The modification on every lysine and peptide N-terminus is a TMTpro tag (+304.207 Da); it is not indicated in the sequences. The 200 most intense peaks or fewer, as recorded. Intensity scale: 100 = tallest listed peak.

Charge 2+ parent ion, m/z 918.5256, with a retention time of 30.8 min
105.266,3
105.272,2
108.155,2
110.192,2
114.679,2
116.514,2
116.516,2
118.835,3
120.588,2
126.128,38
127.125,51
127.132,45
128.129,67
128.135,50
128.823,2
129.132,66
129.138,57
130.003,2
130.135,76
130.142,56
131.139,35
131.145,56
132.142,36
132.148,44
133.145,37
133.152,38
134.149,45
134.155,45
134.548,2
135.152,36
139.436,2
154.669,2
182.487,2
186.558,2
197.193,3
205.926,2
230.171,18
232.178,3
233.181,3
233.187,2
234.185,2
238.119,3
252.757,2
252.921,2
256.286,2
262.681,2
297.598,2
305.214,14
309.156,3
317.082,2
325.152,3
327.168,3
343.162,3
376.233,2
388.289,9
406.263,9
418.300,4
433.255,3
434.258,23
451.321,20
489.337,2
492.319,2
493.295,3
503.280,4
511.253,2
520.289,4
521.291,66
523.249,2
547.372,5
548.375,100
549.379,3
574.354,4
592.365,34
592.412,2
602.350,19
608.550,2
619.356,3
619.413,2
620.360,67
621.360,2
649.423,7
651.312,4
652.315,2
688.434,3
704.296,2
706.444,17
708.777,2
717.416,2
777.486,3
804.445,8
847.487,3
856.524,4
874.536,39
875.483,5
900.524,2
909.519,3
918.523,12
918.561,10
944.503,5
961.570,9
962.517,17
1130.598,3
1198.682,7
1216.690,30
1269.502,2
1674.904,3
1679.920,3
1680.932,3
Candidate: ESVPSASPAGTPK 99%
Theoretical neutral mass: 1835.0286 Da
Precursor mass error: +4.4 ppm
Intensity explained: 89%
Bonds covered: 12 of 12
Protein match: Vacuolar protein sorting 13D (Vps13d, B1ART2)
Position in protein: 2074-2086
Organism: Mus musculus
Order taken from the database: none
What each peak is: 451.32 [y1]; 548.38 [y2]; 649.42 [y3]; 706.44 [y4]; 777.49 [y5]; 874.54 [y6]; 961.57 [y7]; 1216.69 [y10]; 434.26 [b1]; 521.29 [b2]; 620.36 [b3]; 717.42 [b4]; 804.45 [b5]; 875.48 [b6]; 962.52 [b7]; 1130.60 [b9]; 688.43 [y4-H2O]; 856.52 [y6-H2O]; 1198.68 [y10-H2O]; 503.28 [b2-H2O]; 602.35 [b3-H2O]; 944.50 [b7-H2O]; 406.26 [a1]; 493.30 [a2]; 592.37 [a3]; 847.49 [a6]; 909.52 [parent-H2O^2]; 918.52 [parent^2]; 327.17 [internal ASPA]; 343.16 [internal PSAS]; 511.25 [internal PSASPA]; 305.21 [cleaved tag]; 126.13 [reporter]; 127.13 [reporter]; 127.13 [reporter]; 128.13 [reporter]; 128.14 [reporter]; 129.13 [reporter]; 129.14 [reporter]; 130.14 [reporter]; 130.14 [reporter]; 131.14 [reporter]; 131.15 [reporter]; 132.14 [reporter]; 132.15 [reporter]; 133.15 [reporter]; 133.15 [reporter]; 134.15 [reporter]; 134.16 [reporter]; 135.15 [reporter]; 549.38 [y2 13C]; 621.36 [b3 13C]

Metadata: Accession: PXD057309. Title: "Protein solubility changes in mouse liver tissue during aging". The analysed material came from Mus musculus. Liver fractions run on short gels, in-gel trypsin digestion, TMT 18-plex labelling, pooled, basic pH reverse-phase offline fractionation, nano C18 acidic LC-MS/MS (90 min) in data-dependent HCD mode. Sample conditions: run type: fraction series; material: liver; fraction: 31. Peptides were produced with trypsin as the protease. MS instrument: Orbitrap Exploris 480 | fragmentation: HCD.